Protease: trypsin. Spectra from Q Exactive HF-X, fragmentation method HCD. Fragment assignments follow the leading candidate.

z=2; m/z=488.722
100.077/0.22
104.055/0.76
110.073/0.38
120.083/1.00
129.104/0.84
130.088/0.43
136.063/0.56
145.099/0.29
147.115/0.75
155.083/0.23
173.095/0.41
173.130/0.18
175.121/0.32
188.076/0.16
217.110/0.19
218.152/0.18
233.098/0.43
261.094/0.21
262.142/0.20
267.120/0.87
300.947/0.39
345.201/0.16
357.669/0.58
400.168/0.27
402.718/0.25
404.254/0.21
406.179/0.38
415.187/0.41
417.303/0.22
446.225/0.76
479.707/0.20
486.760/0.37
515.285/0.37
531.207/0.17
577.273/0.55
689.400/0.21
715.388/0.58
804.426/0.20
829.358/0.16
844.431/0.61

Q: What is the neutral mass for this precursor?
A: In daltons, 975.429, from (m/z − 1.00728) × 2.

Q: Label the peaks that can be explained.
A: 104.055 = imm(M), 110.073 = imm(H), 120.083 = imm(F), 129.104 = y1-H2O, 130.088 = y1-NH3, 147.115 = y1, 262.142 = y2, 357.669 = y6++, 400.168 = b3, 406.179 = y7-H2O++, 415.187 = y7++, 446.225 = y4, 479.707 = prec-H2O++, 531.207 = b4, 577.273 = y5, 829.358 = y7

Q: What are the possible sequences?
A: FN[Deamidated]HMPSDK
Assignment confidence: very strong
Close rivals: -

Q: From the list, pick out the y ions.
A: y1, y2, y4, y5, y6 and y7.